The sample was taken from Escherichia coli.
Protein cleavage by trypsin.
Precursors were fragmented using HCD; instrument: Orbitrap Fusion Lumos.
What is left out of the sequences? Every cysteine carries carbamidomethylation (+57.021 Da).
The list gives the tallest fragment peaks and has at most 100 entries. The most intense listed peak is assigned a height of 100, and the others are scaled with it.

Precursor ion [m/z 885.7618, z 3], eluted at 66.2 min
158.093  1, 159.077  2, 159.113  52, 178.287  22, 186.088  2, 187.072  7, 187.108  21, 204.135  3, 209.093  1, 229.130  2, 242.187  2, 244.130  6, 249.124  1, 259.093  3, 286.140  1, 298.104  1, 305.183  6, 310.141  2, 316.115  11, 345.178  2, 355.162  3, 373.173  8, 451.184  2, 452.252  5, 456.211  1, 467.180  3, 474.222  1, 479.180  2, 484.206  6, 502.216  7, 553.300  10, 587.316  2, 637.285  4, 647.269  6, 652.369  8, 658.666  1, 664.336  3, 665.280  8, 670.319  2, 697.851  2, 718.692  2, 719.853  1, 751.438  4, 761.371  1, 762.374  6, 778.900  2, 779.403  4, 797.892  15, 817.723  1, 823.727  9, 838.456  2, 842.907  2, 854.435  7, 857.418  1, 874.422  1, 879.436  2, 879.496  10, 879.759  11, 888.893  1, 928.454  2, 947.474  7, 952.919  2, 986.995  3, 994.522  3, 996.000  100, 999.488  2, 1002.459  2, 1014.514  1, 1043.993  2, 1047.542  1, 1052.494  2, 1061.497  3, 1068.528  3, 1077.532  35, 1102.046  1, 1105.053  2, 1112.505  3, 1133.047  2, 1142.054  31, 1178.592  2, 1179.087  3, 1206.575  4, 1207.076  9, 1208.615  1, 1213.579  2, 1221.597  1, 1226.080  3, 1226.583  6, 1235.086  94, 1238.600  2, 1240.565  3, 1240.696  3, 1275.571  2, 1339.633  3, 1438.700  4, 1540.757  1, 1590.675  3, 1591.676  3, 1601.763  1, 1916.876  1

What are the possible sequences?
SVGEEYPWLAERDEDGAVVTFTGK (0.99)

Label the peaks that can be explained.
| m/z | ion |
|---|---|
| 996.00 | y18++ |
| 1235.09 | y22++ |
| 159.11 | a2 |
| 1077.53 | y19++ |
| 1142.05 | y20++ |
| 187.11 | b2 |
| 797.89 | y15++ |
| 316.12 | internal GEE |
| 879.76 | prec-H2O+++ |
| 553.30 | y5 |
| 879.50 | y9 |
| 1207.08 | y21++ iso1 |
| 823.73 | y22+++ |
| 665.28 | b6 |
| 652.37 | y6 |
| 373.17 | b4 |
| 947.47 | y17++ |
| 502.22 | b5 |
| 187.07 | internal GE |
| 854.44 | y16++ |
| 305.18 | y3 |
| 484.21 | b5-H2O |
| 244.13 | b3 |
| 762.37 | y14++ |
| 647.27 | b6-H2O |
| 1226.58 | b22++ |
| 452.25 | y4 |
| 1206.58 | y21++ |
| 751.44 | y7 |
| 637.29 | a6 |
| 987.00 | y18-H2O++ |
| 204.14 | y2 |
| 1226.08 | y22-H2O++ |
| 355.16 | b4-H2O |
| 1068.53 | y19-H2O++ |
| 994.52 | y10 |
| 1061.50 | b9 |
| 259.09 | internal EE |
| 345.18 | a4 |
| 1133.05 | y20-H2O++ |
| 159.08 | internal TG |
| 697.85 | y13++ |
| 1002.46 | b18++ |
| 1238.60 | y12 |
| 479.18 | internal GEEY |
| 952.92 | b17++ |
| 474.22 | a5 |
| 249.12 | internal TF |
| 298.10 | internal GEE-H2O |
| 286.14 | internal VGE |
| 888.89 | b15++ |